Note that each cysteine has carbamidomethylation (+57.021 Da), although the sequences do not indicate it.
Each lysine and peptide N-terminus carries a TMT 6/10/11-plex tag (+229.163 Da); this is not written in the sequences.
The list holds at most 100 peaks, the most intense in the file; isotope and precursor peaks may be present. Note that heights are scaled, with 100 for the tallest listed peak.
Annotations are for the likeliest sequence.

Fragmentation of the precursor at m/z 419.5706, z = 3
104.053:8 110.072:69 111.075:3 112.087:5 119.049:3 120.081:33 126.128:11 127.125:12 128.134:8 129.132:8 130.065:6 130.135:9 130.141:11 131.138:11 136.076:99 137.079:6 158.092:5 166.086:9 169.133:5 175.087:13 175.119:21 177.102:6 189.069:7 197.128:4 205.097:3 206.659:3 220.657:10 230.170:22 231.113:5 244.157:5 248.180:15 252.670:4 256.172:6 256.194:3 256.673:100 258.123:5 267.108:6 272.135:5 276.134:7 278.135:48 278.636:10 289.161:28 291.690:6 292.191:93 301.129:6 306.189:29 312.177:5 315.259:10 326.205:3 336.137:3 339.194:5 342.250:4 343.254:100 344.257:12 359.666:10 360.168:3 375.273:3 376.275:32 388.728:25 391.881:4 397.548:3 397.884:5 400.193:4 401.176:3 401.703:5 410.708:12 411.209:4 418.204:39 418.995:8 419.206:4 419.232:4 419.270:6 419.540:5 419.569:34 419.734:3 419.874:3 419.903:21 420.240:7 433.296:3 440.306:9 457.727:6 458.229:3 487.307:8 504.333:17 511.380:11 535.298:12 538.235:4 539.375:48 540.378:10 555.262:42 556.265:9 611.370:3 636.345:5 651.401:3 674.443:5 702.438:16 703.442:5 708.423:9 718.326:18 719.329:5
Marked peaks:
ion	m/z
y1	175.119
y2	289.161
y4	555.262
y4 2+	278.135
y5	718.326
y5 2+	359.666
y7 2+	457.727
b1	343.254
b2	440.306
b3	539.375
b4	702.438
y1-NH3	158.092
y2-NH3	272.135
y3-H2O	400.193
y3-NH3	401.176
y4-NH3	538.235
a1	315.259
a3	511.380
a4	674.443
precursor 3+	419.569
internal PV-CO	169.133
internal PV	197.128
internal HE	267.108
internal YH	301.129
Imm-H	110.072
Imm-R-NH3	112.087
Imm-Y	136.076
tag ion	230.170
tag reporter	126.128
tag reporter	127.125
tag reporter	128.134
tag reporter	129.132
tag reporter	130.135
tag reporter	130.141
tag reporter	131.138
Imm-H isotope	111.075
Imm-Y isotope	137.079
y4 2+ isotope	278.636
b1 isotope	344.257
y5 2+ isotope	360.168
precursor 3+ isotope	419.903
precursor 3+ 2nd isotope	420.240
y7 2+ isotope	458.229
b3 isotope	540.378
y4 isotope	556.265
b4 isotope	703.442
y5 isotope	719.329
Possible peptides: {"IPVYHENR": "confident"}
Molecular formula: C54[13C]4H90N15[15N]O15
Theoretical neutral mass: 1255.6876 Da
Precursor mass error: +1.9 ppm
Bonds covered: 6 of 7
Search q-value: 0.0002
Neutral mass: 1255.690 Da
Stretches of unproven order: H5-E6

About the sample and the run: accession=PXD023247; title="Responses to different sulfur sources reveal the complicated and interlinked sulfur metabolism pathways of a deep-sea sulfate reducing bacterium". The sample was taken from Oceanidesulfovibrio marinus. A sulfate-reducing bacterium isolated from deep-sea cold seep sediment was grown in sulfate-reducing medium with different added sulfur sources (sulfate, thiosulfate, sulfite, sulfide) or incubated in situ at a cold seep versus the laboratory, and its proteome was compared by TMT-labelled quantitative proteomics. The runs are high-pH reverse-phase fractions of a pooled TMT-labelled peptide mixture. Recorded for this sample: run type: fraction series; strain: CS1; material: cells. Peptides were generated by digestion with trypsin. Spectra were acquired by HCD fragmentation; the instrument was Q Exactive Plus.